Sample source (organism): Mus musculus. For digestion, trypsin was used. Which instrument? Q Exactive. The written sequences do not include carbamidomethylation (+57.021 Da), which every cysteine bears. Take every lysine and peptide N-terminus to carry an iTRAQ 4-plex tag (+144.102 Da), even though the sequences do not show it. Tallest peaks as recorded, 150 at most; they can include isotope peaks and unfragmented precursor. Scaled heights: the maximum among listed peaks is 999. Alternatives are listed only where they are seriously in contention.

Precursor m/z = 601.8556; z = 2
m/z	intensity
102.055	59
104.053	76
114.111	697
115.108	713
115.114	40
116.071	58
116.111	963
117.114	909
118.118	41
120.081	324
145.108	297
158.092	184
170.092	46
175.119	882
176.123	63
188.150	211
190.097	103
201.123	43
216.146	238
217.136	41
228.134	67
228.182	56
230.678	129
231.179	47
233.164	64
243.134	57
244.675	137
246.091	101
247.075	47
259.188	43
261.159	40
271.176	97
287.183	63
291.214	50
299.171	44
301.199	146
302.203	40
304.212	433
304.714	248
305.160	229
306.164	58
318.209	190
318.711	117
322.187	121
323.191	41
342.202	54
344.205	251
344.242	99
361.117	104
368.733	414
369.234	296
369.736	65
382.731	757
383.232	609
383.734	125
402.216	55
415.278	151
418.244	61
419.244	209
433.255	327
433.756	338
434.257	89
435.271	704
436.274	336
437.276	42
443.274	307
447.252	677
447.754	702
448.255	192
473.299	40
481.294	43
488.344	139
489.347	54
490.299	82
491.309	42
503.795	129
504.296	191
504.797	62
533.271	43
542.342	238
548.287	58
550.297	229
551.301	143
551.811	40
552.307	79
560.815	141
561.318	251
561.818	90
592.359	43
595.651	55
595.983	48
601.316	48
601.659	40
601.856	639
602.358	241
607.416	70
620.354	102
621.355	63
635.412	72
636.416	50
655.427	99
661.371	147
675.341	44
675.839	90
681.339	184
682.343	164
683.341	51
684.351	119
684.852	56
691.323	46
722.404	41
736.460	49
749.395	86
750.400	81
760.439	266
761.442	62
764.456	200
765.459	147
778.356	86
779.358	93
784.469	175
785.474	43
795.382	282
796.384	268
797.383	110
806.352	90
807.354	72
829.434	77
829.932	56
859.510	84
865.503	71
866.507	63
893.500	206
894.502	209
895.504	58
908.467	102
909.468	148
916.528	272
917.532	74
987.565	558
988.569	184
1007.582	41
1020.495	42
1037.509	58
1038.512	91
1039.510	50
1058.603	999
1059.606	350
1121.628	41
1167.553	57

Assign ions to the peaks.
mz,ion
175.119,y1 +R
419.244,y3 +MI
548.287,y4 +E
661.371,y5 +L
760.439,y6 +V
859.510,y7 +V
916.528,y8 +G
987.565,y9 +A
216.146,b1 +A
287.183,b2 +A
344.205,b3 +G
443.274,b4 +V
542.342,b5 +V
655.427,b6 +L
784.469,b7 +E
158.092,y1-NH3
271.176,y2-NH3
402.216,y3-NH3
322.187,y5-H2O++
188.150,a1
259.188,a2
415.278,a4
601.856,precursor++
228.134,internal AGV
342.202,internal VLE
102.055,imm(E)
104.053,imm(M)
145.108,intact tag
114.111,tag reporter
115.108,tag reporter
115.114,tag reporter
116.111,tag reporter
117.114,tag reporter
118.118,tag reporter isotope
176.123,y1 isotope
602.358,precursor++ isotope
761.442,y6 isotope
785.474,b7 isotope
917.532,y8 isotope
988.569,y9 isotope

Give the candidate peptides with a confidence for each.
AAGVVLEMIR (near certain, 99%)